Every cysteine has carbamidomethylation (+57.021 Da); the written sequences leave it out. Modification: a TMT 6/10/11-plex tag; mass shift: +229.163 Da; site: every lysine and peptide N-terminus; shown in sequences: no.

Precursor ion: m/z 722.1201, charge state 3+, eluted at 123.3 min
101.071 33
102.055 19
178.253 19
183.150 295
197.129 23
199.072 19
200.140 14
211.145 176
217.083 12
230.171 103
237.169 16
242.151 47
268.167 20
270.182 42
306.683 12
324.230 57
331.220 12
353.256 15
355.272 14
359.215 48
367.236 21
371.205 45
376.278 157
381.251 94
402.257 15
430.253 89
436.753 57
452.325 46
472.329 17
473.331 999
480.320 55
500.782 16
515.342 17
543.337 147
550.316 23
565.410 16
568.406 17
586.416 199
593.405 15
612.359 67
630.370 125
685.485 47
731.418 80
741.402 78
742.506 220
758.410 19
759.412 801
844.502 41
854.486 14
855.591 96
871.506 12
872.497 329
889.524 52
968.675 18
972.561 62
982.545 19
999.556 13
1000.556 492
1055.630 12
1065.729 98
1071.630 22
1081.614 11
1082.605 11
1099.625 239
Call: EALSEIQVPILGVLPK - high, 99%
Mods: only the fixed ones
Chemical formula: C95[13C]8H176N20[15N]2O27
Matched intensity: 93%
Measured neutral mass: 2163.338 Da
Fragment ions: [(101.071, "Imm-Q"), (102.055, "Imm-E"), (183.150, "int. PI-CO"), (197.129, "int. VP"), (199.072, "int. SE-H2O"), (211.145, "int. PI"), (217.083, "int. SE"), (230.171, "cleaved tag"), (237.169, "y2++"), (242.151, "int. IQ"), (270.182, "int. LGV"), (324.230, "int. PIL"), (331.220, "a1"), (359.215, "b1"), (367.236, "int. GVLP"), (376.278, "y1"), (381.251, "int. PILG"), (402.257, "a2"), (430.253, "b2"), (473.331, "y2"), (480.320, "int. PILGV"), (515.342, "a3"), (543.337, "b3"), (568.406, "y3-H2O"), (586.416, "y3"), (593.405, "int. PILGVL"), (612.359, "b4-H2O"), (630.370, "b4"), (685.485, "y4"), (731.418, "a5"), (741.402, "b5-H2O"), (742.506, "y5"), (759.412, "b5"), (844.502, "a6"), (854.486, "b6-H2O"), (855.591, "y6"), (872.497, "b6"), (968.675, "y7"), (972.561, "a7"), (982.545, "b7-H2O"), (1000.556, "b7"), (1065.729, "y8"), (1071.630, "a8"), (1081.614, "b8-H2O"), (1082.605, "b8-NH3"), (1099.625, "b8")]

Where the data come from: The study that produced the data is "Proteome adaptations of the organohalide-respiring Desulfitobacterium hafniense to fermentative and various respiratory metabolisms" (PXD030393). The sample was obtained from Desulfitobacterium hafniense DCB-2. Sample conditions: strain: DCB-2; material: cells; extract: OFF-Gel peptide fraction; fraction: 02. The enzyme used for digestion was trypsin. Instrument: Orbitrap Fusion Lumos; fragmentation: HCD.